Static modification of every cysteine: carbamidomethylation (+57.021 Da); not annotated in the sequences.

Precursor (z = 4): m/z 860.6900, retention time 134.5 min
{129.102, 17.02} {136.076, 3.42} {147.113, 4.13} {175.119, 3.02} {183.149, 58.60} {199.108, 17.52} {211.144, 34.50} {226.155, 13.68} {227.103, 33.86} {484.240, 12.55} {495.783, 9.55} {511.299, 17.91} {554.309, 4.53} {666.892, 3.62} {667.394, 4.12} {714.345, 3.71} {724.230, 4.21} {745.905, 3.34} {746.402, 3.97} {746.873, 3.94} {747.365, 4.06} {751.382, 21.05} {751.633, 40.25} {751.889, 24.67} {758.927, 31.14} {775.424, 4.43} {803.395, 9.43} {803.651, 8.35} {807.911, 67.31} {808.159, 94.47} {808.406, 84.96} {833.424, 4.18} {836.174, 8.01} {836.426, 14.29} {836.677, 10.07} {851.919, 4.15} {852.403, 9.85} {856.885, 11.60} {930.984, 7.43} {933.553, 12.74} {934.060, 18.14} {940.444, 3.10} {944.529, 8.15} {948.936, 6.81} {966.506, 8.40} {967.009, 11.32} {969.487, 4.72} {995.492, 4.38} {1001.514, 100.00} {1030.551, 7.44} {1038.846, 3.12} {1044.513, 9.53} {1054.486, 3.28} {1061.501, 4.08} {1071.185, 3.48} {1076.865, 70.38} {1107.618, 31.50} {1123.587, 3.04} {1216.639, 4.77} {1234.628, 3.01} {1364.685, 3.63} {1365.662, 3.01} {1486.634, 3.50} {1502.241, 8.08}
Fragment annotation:
175.119 → y1 +R
511.299 → y5
1107.618 → y11
554.309 → y11(2+)
666.892 → y13(2+) +PK
758.927 → y15(2+) +PS
930.984 → y18(2+) +SQE
966.506 → y19(2+) +A
1030.551 → y20(2+) +K
1216.639 → y24(2+)
969.487 → y28(3+)
1502.241 → y29(2+) +P
836.426 → y32(4+) +LPE
211.144 → b2 +PL
1054.486 → b20(2+)
183.149 → a2
484.240 → internal PGTEV
667.394 → y13(2+) M+1
836.677 → y32(4+) M+1
967.009 → y19(2+) M+1
Peptide call: PLPEPSEQ(deam)EGESVKASQEPSPKPGTEVIPAAPR (prob. 50%); alternatively PLPEPSEQEGESVKASQEPSPKPGTEVIPAAPR picked at isotope +1 (prob. 40%)
Protein: FLYWCH family member 2 (FLYWCH2, Q96CP2); Precursor neutral mass: 3438.731 Da

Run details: Source species: Homo sapiens. Sample conditions: strain: HCC1143; material: cells; extract: HLA class I bound peptides (immunoprecipitation); method: Q Exactive. Method used for fragmentation: HCD.